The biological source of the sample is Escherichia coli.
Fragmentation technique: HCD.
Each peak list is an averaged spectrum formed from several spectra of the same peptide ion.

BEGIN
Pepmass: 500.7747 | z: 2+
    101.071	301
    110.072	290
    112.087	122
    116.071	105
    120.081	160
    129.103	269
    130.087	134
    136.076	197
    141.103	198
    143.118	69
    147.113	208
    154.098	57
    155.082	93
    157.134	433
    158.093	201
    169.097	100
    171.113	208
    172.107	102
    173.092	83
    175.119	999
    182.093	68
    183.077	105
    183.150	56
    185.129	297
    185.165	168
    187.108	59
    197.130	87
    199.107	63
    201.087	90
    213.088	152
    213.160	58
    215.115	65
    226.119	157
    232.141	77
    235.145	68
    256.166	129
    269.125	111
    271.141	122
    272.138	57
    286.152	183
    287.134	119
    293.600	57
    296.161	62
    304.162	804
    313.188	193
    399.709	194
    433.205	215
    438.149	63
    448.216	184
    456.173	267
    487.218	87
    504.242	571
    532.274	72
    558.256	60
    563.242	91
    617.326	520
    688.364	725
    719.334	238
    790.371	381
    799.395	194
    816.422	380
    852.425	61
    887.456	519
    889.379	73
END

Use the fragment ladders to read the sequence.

Precursor at m/z 500.7747 and 2+, hence neutral mass 999.535 Da.

y ions in order from the C-terminus, measured from water plus a proton (19.018):
y1 175.119: +156.101 = R
y2 304.162: +129.043 = E
y3 433.205: +129.043 = E
y4 504.242: +71.037 = A
y5 617.326: +113.084 = L/I
y6 688.364: +71.038 = A
y7 816.422: +128.058 = Q
y8 887.456: +71.034 = A
Gap between the last y ion and the whole peptide (MH+): 113.09 = L/I

b ladder, read from the N-terminal end, beginning with a proton (1.007):
b2 185.129: +184.122 = possibly A + L/I
b3 313.188: +128.059 = Q

The peptide assignment is IAQAIAEER, for which the calculated mass is 999.535 Da. Caveat: nothing in these steps tells L from I.

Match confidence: very high
Ion assignments:
y1: 175.119
y2: 304.162
y3: 433.205
y4: 504.242
y5: 617.326
y6: 688.364
y7: 816.422
y8: 887.456
b2: 185.129
b3: 313.188
y1-NH3: 158.093
y2-H2O: 286.152
y2-NH3: 287.134
y4-NH3: 487.218
y7-NH3: 799.395
y7-H2O++: 399.709
b3-NH3: 296.161
a2: 157.134
int AE-CO: 173.092
int AE-H2O: 183.077
int AE: 201.087
int AIA: 256.166
int AQA: 271.141
Q immonium: 101.071
R-NH3 immonium: 112.087